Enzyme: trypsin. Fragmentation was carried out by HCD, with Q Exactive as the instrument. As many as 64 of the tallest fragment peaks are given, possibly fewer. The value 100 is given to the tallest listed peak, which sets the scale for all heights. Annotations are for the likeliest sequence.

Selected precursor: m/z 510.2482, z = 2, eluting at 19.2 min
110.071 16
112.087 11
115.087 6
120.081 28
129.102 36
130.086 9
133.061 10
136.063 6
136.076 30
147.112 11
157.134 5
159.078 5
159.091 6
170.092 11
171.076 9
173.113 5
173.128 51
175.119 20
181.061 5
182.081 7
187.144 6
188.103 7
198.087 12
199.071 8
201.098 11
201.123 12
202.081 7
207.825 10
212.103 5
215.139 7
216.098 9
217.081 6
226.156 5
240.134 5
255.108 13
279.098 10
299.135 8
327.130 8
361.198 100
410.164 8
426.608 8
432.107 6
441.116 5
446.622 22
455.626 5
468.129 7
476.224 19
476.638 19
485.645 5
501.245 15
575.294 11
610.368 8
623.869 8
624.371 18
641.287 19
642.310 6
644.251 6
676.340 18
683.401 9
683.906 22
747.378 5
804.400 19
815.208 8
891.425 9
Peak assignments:
175.119: y1 +R
361.198: y2 +W
476.224: y3 +D
575.294: y4 +V
676.340: y5 +T
747.378: y6 +A
804.400: y7 +G
891.425: y8 +S
216.098: b2 +QS
198.087: b2-H2O
199.071: b2-NH3
255.108: b3-H2O
327.130: b4-NH3
641.287: b7-H2O
188.103: a2
501.245: precursor-H2O²⁺
112.087: R-NH3 immonium
159.091: W immonium
First choice: QSGATVDWR
Certainty: 0.99
PTMs: none; Elemental formula: C43H66N14O15; Calculated monoisotopic mass: 1018.4832 Da; Error: -1.3 ppm; Bonds covered: 8 of 8; Precursor neutral mass: 1018.482 Da